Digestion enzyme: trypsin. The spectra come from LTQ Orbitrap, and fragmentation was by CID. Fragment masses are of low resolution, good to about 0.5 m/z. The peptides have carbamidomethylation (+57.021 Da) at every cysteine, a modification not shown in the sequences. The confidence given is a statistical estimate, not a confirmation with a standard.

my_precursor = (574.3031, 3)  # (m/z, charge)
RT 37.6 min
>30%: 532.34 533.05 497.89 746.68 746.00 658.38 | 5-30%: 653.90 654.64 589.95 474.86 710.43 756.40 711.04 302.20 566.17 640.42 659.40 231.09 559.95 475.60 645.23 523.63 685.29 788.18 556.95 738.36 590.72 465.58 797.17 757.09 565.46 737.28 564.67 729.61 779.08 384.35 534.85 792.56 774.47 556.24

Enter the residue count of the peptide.
15 residues in total.

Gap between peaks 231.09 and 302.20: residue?
The interval measures 71.11 and matches alanine (A), residue mass 71.04.

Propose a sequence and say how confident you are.
TEAIKDDRPQYASVK
Confidence in the match: very high, 99%

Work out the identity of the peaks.
792.56 -> y(7); 474.86 -> y(8) 2+; 532.34 -> y(9) 2+; 589.95 -> y(10) 2+; 653.90 -> y(11) 2+; 710.43 -> y(12) 2+; 746.00 -> y(13) 2+; 497.89 -> y(13) 3+; 231.09 -> b(2); 302.20 -> b(3); 658.38 -> b(6); 738.36 -> b(13) 2+; 788.18 -> b(14) 2+; 774.47 -> y(7)-H2O; 640.42 -> b(6)-H2O; 779.08 -> b(14)-H2O 2+

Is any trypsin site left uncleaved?
1 in total, after K5.

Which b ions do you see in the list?
b2, b3, b6, b13 and b14.

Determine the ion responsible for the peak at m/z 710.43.
The peak at m/z 710.43 comes from y(12) 2+, that is, the last 12 residues (IKDDRPQYASVK), charge 2+.

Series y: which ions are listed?
y7, y8, y9, y10, y11, y12 and y13.